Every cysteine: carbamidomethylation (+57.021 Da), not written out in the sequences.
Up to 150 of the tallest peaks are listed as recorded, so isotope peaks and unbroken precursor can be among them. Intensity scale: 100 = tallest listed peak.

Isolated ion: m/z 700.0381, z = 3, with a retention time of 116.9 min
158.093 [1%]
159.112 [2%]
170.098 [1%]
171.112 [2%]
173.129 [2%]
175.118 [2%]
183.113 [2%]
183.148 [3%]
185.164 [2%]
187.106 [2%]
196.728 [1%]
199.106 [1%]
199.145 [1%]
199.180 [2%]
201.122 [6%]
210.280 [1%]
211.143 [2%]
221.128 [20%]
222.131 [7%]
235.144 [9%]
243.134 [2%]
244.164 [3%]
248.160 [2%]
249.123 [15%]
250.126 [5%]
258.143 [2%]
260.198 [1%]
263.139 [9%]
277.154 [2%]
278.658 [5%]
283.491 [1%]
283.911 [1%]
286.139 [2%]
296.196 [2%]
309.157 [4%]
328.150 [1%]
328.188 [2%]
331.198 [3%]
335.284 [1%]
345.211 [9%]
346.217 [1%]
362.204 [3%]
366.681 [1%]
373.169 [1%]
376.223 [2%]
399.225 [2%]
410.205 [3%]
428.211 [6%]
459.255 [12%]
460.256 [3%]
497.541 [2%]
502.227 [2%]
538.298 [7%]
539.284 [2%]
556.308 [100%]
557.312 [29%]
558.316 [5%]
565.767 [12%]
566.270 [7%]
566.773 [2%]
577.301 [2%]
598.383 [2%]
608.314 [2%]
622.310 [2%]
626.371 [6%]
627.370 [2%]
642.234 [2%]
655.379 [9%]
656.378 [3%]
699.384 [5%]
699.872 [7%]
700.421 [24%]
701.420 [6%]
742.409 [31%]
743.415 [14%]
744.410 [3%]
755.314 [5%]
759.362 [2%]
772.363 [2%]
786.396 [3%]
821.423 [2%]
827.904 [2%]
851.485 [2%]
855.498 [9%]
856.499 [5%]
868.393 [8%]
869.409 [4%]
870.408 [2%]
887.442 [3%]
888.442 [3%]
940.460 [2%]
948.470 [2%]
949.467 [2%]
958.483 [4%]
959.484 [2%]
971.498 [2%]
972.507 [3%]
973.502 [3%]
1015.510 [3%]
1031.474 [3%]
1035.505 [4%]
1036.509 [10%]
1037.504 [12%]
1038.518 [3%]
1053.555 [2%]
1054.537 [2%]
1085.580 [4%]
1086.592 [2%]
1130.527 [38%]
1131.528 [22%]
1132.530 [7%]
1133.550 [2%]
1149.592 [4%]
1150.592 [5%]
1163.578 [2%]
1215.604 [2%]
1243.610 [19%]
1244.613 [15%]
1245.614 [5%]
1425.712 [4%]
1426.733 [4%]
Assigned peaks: 248.160 y2 | 362.204 y3 | 459.255 y4 | 556.308 y5 | 278.658 y5²⁺ | 655.379 y6 | 328.188 y6²⁺ | 742.409 y7 | 855.498 y8 | 263.139 b2 | 376.223 b3 | 626.371 b5 | 786.396 b6 | 887.442 b7 | 958.483 b8 | 1015.510 b9 | 1130.527 b10 | 565.767 b10²⁺ | 1243.610 b11 | 622.310 b11²⁺ | 221.128 y4-H2O²⁺ | 538.298 y5-H2O | 539.284 y5-NH3 | 940.460 b8-H2O | 1425.712 b13-H2O | 235.144 a2 | 159.112 internal-SV-CO | 173.129 internal-IS-CO | 183.113 internal-IS-H2O | 187.106 internal-SV | 201.122 internal-IS | 277.154 internal-YI | 286.139 internal-GDL | 309.157 internal-PPN | 399.225 internal-GDLI | 410.205 internal-PPNT | 460.256 y4 isotope | 557.312 y5 isotope | 558.316 y5 2nd isotope | 566.270 b10²⁺ isotope | 566.773 b10²⁺ 2nd isotope | 627.370 b5 isotope | 656.378 y6 isotope | 743.415 y7 isotope | 856.499 y8 isotope | 888.442 b7 isotope | 959.484 b8 isotope | 1131.528 b10 isotope | 1132.530 b10 2nd isotope | 1244.613 b11 isotope | 1245.614 b11 2nd isotope
Possible peptides:
* VYILHCTAGDLISVPPNTK - 0.99
Modified residues: only the fixed ones | Elemental formula: C94H152N24O28S | Calculated mass: 2097.0929 Da | Share of listed intensity explained: 66% | Organism: Aquifex aeolicus | Order not shown by the fragments: V1-Y2, L4-H5, T18-K19

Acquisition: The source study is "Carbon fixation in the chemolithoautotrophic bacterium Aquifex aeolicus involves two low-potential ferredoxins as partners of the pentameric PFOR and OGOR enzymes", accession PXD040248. organism=Aquifex aeolicus. Sample conditions: strain: VF5; material: cells; medium: SME mineral medium with thiosulfate under H2/CO2; time: late exponential phase; extract: total protein extract (5% SDS), S-Trap digestion. Protein digestion was performed with trypsin. Instrument = Q Exactive; fragmentation = HCD.